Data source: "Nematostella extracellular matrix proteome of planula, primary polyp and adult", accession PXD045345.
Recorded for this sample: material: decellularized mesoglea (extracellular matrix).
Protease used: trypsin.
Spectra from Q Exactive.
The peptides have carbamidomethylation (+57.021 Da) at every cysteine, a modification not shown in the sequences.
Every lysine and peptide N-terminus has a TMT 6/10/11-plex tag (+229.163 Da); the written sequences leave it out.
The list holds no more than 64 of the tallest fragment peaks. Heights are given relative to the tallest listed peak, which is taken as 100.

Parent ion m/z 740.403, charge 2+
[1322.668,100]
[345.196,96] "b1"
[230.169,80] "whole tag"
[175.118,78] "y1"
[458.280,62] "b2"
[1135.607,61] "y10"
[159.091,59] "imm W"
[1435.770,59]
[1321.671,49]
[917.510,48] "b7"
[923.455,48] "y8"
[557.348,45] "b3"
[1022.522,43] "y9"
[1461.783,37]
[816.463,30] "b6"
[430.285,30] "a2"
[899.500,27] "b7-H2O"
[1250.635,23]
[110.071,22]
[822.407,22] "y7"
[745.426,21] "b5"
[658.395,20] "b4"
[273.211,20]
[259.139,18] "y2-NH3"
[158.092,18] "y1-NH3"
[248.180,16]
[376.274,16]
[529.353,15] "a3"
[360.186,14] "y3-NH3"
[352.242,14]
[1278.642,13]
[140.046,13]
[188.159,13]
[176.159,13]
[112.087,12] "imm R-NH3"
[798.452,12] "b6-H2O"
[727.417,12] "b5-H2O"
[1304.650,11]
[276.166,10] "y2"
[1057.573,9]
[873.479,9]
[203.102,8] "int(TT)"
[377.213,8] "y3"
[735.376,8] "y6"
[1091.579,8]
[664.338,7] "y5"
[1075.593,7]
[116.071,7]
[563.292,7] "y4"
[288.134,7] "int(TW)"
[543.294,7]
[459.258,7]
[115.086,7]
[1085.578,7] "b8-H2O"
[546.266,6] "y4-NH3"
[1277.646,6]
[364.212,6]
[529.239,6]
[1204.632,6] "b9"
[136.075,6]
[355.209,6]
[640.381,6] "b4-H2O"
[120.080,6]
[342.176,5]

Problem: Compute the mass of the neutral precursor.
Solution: Result 1478.791 Da; calc: (m/z − 1.00728) × 2.

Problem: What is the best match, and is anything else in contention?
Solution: DLVTSATWTTR [0.99]

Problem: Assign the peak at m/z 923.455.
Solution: Ion: y8. m/z: 923.455. Corresponds to the last 8 residues (TSATWTTR), charge 1+.

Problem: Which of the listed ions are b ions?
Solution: b1, b2, b3, b4, b5, b6, b7 and b9.